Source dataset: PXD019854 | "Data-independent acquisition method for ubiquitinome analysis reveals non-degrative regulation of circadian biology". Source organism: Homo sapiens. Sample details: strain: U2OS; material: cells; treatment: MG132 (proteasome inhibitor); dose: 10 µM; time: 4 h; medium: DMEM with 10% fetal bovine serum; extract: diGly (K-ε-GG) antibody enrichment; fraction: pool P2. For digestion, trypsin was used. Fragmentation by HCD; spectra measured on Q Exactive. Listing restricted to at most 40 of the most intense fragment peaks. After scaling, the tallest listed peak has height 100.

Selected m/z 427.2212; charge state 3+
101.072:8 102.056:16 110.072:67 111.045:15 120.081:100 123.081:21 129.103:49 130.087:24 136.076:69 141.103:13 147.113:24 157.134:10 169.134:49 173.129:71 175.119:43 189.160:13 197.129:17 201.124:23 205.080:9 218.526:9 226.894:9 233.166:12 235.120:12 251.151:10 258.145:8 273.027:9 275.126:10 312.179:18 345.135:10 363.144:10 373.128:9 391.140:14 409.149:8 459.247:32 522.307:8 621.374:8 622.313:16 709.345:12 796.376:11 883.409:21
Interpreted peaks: 120.081 = imm(F), 173.129 = internal SL-CO, 136.076 = imm(Y), 110.072 = imm(H), 169.134 = a2, 175.119 = y1, 459.247 = y3, 201.124 = internal SL, 883.409 = y7, 312.179 = y2, 197.129 = b2, 622.313 = y4, 709.345 = y5, 796.376 = y6
Candidate: PVSLSSSYFHR
Certainty: 99%
PTMs: none
Formula: C58H86N16O17
Calculated mass: 1278.6357 Da
Mass error: +4.7 ppm
Explained intensity: 61%
Bonds covered: 8 of 10
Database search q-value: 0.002
Organism: Homo sapiens